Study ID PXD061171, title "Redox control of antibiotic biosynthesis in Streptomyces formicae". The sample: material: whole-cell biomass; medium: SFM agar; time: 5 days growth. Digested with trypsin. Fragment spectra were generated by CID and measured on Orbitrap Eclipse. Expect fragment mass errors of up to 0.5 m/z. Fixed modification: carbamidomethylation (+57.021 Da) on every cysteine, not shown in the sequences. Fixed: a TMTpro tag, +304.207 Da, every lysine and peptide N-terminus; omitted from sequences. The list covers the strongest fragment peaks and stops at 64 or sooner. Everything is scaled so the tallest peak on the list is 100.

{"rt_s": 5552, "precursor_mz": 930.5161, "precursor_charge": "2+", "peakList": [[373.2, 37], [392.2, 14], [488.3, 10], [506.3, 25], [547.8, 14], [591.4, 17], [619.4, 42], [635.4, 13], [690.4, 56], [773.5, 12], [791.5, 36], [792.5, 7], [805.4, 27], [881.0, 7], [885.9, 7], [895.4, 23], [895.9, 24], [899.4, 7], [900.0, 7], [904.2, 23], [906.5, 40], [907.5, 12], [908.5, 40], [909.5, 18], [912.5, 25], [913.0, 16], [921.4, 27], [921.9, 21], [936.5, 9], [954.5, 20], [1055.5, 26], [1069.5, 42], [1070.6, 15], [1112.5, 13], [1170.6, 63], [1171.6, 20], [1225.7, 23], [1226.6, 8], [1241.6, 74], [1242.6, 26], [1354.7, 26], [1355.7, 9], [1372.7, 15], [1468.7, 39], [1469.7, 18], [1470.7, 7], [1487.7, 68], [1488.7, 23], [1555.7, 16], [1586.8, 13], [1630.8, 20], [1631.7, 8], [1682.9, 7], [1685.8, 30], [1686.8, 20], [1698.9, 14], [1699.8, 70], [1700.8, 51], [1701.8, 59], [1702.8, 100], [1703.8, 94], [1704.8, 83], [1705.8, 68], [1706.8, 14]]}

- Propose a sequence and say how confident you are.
  SNLATYTGLFDVVR
Reliability: 99%

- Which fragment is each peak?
  y3	373.2
y5	635.4
y7	805.4
y8	906.5
y9	1069.5
y10	1170.6
y11	1241.6
y12	1354.7
y13	1468.7
b1	392.2
b2	506.3
b3	619.4
b4	690.4
b5	791.5
b6	954.5
b7	1055.5
b8	1112.5
b9	1225.7
b10	1372.7
b11	1487.7
b12	1586.8
b13	1685.8
b5-18	773.5
b6-18	936.5
a3	591.4
y4 or b2-18	488.3
precursor-18^2+	921.4
b5 iso1	792.5
y8 iso1	907.5
y9 iso1	1070.6
y10 iso1	1171.6
b9 iso1	1226.6
y11 iso1	1242.6
b11 iso1	1488.7
b13 iso1	1686.8

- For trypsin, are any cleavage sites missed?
  No.

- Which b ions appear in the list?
  b1, b2, b3, b4, b5, b6, b7, b8, b9, b10, b11, b12 and b13.